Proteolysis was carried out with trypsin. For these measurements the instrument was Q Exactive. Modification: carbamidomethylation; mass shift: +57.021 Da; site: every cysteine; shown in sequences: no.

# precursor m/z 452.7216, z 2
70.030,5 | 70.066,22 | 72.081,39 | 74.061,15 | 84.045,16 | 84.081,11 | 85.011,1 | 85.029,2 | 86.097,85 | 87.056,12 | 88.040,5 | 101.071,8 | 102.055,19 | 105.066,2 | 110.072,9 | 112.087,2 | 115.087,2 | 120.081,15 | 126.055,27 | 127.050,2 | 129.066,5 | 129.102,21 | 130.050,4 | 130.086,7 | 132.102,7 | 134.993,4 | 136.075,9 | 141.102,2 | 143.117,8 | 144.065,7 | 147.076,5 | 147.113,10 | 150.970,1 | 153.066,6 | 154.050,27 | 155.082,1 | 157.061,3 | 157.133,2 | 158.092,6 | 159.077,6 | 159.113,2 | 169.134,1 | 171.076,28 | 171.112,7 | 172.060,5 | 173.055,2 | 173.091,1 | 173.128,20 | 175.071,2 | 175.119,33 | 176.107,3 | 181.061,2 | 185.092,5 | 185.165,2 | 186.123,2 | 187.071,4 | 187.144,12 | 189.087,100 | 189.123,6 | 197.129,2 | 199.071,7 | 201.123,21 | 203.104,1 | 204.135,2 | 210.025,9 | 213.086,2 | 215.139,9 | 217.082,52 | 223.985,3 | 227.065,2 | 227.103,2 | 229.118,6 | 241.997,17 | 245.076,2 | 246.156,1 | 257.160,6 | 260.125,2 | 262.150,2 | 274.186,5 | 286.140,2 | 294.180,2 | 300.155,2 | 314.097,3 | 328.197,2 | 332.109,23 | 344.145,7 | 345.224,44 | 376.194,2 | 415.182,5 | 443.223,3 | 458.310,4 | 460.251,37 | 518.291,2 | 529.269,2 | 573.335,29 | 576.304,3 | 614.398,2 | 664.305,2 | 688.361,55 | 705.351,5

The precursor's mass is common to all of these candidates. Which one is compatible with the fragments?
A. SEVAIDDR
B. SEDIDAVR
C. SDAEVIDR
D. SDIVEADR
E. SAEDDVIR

(B)
The counts of b and y ions that match are 3 for A, 8 for B, 1 for C, 1 for D and 2 for E.

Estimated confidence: near certain
Assigned peaks: 189.087 a2 | 86.097 imm(L/I) | 688.361 y6 | 217.082 b2 | 345.224 y3 | 72.081 imm(V) | 460.251 y4 | 175.119 y1 | 573.335 y5 | 332.109 b3 | 201.123 int DI-CO | 102.055 imm(E) | 84.045 imm(E-H2O) | 143.117 int AV-CO | 344.145 int DID | 171.112 int AV | 199.071 b2-H2O | 229.118 int DI | 257.160 y2-NH3 | 158.092 y1-NH3 | 159.077 int DA-CO | 415.182 int DIDA | 274.186 y2 | 88.040 imm(D) | 187.071 int DA | 443.223 y4-NH3 | 314.097 b3-H2O | 300.155 int IDA | 227.065 int ED-H2O | 245.076 int ED | 286.140 int DAV | 328.197 y3-NH3 | 112.087 imm(R-NH3)